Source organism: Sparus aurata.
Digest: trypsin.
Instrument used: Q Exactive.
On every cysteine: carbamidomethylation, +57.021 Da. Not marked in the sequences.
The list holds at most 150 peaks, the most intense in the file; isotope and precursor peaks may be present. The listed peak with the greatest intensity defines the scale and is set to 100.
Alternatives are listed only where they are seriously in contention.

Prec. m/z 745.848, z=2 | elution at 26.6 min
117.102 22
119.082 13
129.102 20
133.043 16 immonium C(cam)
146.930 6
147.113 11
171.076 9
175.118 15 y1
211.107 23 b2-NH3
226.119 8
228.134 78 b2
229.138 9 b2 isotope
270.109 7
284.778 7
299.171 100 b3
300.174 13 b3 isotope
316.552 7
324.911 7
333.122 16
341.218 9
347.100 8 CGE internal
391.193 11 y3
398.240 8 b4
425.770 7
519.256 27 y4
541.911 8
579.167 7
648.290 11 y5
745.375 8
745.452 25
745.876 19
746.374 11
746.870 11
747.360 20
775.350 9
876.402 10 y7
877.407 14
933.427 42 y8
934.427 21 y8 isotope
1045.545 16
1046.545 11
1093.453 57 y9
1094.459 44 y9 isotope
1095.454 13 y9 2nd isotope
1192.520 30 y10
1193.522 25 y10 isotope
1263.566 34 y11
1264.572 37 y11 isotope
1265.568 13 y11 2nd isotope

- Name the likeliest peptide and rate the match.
  VQAVCGEVEQSER - 0.99